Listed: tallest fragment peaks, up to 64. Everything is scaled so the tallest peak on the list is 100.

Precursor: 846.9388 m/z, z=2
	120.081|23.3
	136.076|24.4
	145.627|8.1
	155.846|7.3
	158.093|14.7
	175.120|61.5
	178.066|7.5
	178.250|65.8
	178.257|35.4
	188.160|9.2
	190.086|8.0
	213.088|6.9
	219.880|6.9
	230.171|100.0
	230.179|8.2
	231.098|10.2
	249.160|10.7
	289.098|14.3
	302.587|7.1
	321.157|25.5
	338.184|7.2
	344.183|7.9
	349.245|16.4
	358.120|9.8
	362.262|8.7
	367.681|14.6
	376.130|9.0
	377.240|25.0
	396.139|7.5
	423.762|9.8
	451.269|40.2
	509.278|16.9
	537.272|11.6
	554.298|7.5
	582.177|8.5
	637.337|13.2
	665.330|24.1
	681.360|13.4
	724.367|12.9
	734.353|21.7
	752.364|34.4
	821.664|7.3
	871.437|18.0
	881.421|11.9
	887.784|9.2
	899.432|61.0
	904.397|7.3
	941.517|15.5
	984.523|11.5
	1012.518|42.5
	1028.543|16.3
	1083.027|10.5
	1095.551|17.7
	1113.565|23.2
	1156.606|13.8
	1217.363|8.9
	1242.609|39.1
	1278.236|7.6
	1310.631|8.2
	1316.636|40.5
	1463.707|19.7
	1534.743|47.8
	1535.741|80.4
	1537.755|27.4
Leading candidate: [TMT6plex]-FC[Carbamidomethyl]QSFITELYR (firm, 99%)
PTMs: a TMT 6/10/11-plex tag on the N-terminus and carbamidomethylation on C2
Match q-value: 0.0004
Protein match: Glutamate dehydrogenase (Dhaf_4852, B8G0B1)
Position in protein: 143-153
Taxon: Desulfitobacterium hafniense
Explained peaks:
230.17,whole tag
175.12,y1
899.43,b5
1012.52,b6
1316.64,y10
451.27,y3
1242.61,b8
752.36,b4
321.16,y2-NH3
377.24,b1
136.08,immonium Y
665.33,b3
120.08,immonium F
1113.57,b7
734.35,b4-H2O
871.44,a5
1095.55,b7-H2O
509.28,a2
349.25,a1
1028.54,y8
941.52,y7
158.09,y1-NH3
289.10,internal-C[Carbamidomethyl]Q
1156.61,y9
681.36,y5
637.34,a3
724.37,a4
881.42,b5-H2O
537.27,b2
984.52,a6
231.10,internal-TE
358.12,internal-C[Carbamidomethyl]QS-H2O
376.13,internal-C[Carbamidomethyl]QS
344.18,internal-ITE
338.18,y2
213.09,internal-TE-H2O

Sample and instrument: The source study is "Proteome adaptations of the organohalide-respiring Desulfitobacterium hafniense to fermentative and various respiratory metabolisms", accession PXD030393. The sample comes from Desulfitobacterium hafniense DCB-2. Experimental condition: strain: DCB-2; material: cells; extract: OFF-Gel peptide fraction; fraction: 06. Proteolysis: trypsin. Run on Orbitrap Fusion Lumos, fragmented with HCD.